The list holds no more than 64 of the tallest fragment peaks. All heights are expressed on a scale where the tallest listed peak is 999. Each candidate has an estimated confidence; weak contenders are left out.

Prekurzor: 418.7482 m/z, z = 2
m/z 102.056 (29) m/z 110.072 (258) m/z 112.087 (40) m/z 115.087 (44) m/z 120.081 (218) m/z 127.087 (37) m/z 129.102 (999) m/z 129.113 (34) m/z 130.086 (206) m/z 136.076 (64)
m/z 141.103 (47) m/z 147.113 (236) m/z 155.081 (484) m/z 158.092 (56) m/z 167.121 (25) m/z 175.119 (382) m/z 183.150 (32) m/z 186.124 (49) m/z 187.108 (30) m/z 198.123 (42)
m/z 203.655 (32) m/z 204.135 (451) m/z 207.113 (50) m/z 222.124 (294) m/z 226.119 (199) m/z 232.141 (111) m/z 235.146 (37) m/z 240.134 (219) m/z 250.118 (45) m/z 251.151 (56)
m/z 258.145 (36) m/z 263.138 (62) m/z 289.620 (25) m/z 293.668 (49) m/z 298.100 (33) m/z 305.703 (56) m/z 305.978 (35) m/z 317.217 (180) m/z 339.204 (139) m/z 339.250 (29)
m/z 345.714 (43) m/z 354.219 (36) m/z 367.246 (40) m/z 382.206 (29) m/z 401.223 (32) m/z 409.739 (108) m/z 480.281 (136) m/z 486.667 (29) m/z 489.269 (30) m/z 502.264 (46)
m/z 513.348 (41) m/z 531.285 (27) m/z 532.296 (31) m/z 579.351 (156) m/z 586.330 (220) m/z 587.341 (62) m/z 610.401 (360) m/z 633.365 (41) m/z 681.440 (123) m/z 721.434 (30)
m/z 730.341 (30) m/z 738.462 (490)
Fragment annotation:
- y(1), 147.113
- y(2), 204.135
- y(3), 317.217
- y(4), 480.281
- y(5), 579.351
- b(2), 258.145
- b(5), 633.365
- y(1)-H2O, 129.102
- y(1)-NH3, 130.086
- y(2)-H2O, 186.124
- y(2)-NH3, 187.108
- y(6)-NH3++, 345.714
- b(2)-H2O, 240.134
- b(3)-H2O, 339.204
- b(4)-H2O, 502.264
- a(1), 102.056
- parent-H2O++, 409.739
- immonium Y, 136.076
Suggested sequence: EKVYIGK
Estimated confidence: 0.99
Modifications: none
Elemental formula: C39H65N9O11
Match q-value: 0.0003
From protein: Exportin-1 (XPO1, O14980)
Residues: 123-129
Order not shown by the fragments: E1-K2

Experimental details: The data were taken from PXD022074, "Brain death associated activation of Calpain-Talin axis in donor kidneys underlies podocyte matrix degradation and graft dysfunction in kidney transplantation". Organism: Homo sapiens. Sample conditions: run type: fraction series; material: kidney cortex biopsy, pooled; fraction: gel slice 07. Cleavage enzyme: trypsin. Spectrometer: Q Exactive HF.